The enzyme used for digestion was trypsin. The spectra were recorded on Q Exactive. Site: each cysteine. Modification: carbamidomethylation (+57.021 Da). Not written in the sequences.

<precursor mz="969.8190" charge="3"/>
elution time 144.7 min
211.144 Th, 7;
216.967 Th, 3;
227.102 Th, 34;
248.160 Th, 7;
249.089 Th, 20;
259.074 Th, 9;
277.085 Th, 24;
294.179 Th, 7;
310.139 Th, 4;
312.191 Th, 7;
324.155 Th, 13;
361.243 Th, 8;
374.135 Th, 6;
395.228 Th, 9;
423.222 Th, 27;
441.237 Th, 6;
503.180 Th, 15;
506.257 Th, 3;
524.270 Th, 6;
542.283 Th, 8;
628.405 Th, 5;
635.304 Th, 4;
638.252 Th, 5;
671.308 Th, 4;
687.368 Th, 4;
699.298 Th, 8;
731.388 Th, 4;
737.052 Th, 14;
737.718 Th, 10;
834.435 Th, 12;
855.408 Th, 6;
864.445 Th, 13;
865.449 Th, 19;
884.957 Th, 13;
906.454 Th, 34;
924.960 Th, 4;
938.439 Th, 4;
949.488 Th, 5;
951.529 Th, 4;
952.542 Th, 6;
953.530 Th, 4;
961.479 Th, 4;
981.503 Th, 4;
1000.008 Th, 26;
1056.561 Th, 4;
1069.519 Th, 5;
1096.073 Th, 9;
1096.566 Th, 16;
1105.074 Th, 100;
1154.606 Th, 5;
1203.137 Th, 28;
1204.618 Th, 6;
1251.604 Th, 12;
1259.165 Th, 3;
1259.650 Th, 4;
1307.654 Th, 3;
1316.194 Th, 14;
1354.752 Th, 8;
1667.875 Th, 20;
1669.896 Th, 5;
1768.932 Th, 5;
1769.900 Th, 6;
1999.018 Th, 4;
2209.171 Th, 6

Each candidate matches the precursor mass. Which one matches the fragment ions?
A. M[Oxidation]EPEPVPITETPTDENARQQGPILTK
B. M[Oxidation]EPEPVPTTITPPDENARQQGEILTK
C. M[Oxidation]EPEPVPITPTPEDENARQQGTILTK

It is A, M[Oxidation]EPEPVPITETPTDENARQQGPILTK. Matches among the b and y ions: 21 for A, 12 for B and 15 for C.

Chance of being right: 99%
Interpreted peaks: 211.14 internal-PI, 227.10 internal-EP, 248.16 y2, 249.09 a2, 259.07 b2-H2O, 277.09 b2, 294.18 internal-PVP, 310.14 b3-CH4SO, 312.19 internal-PIT, 324.16 internal-PEP, 361.24 y3, 374.14 b3, 423.22 internal-PEPV, 441.24 internal-PITE, 503.18 b4, 542.28 internal-PITET, 628.41 y6, 635.30 b6-CH4SO, 671.31 a6, 699.30 b6, 834.44 y15++, 884.96 y16++, 949.49 y17++, 1000.01 y18++, 1056.56 y19++, 1096.07 y20-H2O++, 1096.57 y20-NH3++, 1105.07 y20++, 1154.61 y21++, 1203.14 y22++, 1259.17 y23-NH3++, 1307.65 y24-NH3++, 1316.19 y24++, 1354.75 y12, 1667.88 y15, 1768.93 y16, 1999.02 y18, 2209.17 y20